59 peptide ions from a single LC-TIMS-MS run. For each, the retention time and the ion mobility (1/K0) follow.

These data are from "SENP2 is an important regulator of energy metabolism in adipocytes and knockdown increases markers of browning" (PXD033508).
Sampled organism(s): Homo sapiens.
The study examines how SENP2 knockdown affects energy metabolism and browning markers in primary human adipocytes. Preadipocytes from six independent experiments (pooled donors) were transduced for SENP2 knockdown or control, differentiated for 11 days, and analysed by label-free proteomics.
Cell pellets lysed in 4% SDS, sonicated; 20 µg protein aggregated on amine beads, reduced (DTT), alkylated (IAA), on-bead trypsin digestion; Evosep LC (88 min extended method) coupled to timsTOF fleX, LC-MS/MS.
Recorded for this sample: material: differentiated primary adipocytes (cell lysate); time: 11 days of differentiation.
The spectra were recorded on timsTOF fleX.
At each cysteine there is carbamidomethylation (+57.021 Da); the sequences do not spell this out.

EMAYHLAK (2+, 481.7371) RT 7.3 min; 1/K0 = 0.806
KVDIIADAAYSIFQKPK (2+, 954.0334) RT 54.3 min; 1/K0 = 1.244
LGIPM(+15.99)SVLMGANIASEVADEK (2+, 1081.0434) RT 72.2 min; 1/K0 = 1.205
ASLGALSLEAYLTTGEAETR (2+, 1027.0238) RT 68.8 min; 1/K0 = 1.137
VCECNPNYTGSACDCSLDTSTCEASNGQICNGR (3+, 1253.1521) RT 21.9 min; 1/K0 = 1.064
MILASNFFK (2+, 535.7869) RT 53.8 min; 1/K0 = 0.866
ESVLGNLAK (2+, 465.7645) RT 24.8 min; 1/K0 = 0.792
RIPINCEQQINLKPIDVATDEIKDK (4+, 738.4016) RT 40.4 min; 1/K0 = 0.950
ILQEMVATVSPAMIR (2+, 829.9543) RT 52.7 min; 1/K0 = 1.046
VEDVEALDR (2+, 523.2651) RT 13.0 min; 1/K0 = 0.846
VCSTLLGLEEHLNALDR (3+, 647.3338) RT 59.3 min; 1/K0 = 0.925
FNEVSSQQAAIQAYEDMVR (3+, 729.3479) RT 59.7 min; 1/K0 = 0.959
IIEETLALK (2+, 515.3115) RT 29.2 min; 1/K0 = 0.848
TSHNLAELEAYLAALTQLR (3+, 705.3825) RT 79.5 min; 1/K0 = 0.953
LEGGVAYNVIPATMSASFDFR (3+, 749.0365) RT 72.2 min; 1/K0 = 0.999
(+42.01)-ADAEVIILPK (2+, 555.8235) RT 51.2 min; 1/K0 = 0.879
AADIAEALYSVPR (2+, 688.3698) RT 47.9 min; 1/K0 = 1.020
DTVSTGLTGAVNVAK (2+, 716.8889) RT 26.4 min; 1/K0 = 0.970
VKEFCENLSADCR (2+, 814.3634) RT 13.8 min; 1/K0 = 1.012
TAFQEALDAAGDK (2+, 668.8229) RT 35.6 min; 1/K0 = 0.918
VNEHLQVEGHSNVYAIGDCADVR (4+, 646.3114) RT 24.4 min; 1/K0 = 0.888
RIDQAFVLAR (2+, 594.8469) RT 27.6 min; 1/K0 = 0.915
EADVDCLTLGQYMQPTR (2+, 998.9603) RT 46.9 min; 1/K0 = 1.116
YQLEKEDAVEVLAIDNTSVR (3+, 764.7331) RT 45.2 min; 1/K0 = 1.000
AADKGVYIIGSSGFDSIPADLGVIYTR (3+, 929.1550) RT 72.2 min; 1/K0 = 1.006
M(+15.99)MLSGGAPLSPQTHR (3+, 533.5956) RT 14.6 min; 1/K0 = 0.856
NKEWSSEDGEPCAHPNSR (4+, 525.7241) RT 5.8 min; 1/K0 = 0.827
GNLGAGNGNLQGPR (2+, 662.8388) RT 7.4 min; 1/K0 = 0.901
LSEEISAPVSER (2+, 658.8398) RT 17.3 min; 1/K0 = 0.913
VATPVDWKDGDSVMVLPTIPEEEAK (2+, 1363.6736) RT 55.1 min; 1/K0 = 1.316
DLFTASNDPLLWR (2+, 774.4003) RT 70.3 min; 1/K0 = 0.985
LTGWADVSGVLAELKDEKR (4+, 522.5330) RT 63.9 min; 1/K0 = 0.807
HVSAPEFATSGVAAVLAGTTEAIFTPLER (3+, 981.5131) RT 80.3 min; 1/K0 = 1.000
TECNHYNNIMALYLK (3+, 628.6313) RT 47.0 min; 1/K0 = 0.815
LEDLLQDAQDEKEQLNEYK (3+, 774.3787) RT 46.2 min; 1/K0 = 0.906
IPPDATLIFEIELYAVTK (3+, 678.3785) RT 80.5 min; 1/K0 = 0.883
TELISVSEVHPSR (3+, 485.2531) RT 22.5 min; 1/K0 = 0.788
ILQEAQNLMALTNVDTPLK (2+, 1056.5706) RT 65.0 min; 1/K0 = 1.193
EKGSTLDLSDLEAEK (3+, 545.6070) RT 31.1 min; 1/K0 = 0.763
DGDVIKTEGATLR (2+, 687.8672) RT 13.5 min; 1/K0 = 0.946
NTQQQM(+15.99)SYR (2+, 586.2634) RT 4.7 min; 1/K0 = 0.864
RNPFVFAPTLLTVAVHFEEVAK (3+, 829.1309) RT 79.6 min; 1/K0 = 1.120
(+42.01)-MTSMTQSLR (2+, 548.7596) RT 36.6 min; 1/K0 = 0.865
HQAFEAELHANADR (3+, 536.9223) RT 9.5 min; 1/K0 = 0.832
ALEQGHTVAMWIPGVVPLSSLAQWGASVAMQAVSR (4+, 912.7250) RT 81.0 min; 1/K0 = 0.956
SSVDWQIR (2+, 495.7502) RT 25.7 min; 1/K0 = 0.816
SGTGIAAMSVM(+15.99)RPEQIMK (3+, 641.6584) RT 29.7 min; 1/K0 = 0.871
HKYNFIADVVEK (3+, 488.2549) RT 28.4 min; 1/K0 = 0.763
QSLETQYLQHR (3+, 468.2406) RT 16.9 min; 1/K0 = 0.750
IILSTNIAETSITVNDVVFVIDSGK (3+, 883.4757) RT 79.9 min; 1/K0 = 1.105
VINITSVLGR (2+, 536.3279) RT 48.5 min; 1/K0 = 0.844
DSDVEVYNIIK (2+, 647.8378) RT 41.3 min; 1/K0 = 0.924
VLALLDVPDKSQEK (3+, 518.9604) RT 34.0 min; 1/K0 = 0.787
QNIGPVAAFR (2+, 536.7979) RT 28.7 min; 1/K0 = 0.836
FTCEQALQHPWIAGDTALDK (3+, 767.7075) RT 42.8 min; 1/K0 = 0.966
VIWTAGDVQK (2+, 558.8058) RT 22.4 min; 1/K0 = 0.866
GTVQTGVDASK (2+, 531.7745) RT 4.8 min; 1/K0 = 0.817
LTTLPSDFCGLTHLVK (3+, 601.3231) RT 54.6 min; 1/K0 = 0.859
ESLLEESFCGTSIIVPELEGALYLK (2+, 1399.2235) RT 80.4 min; 1/K0 = 1.388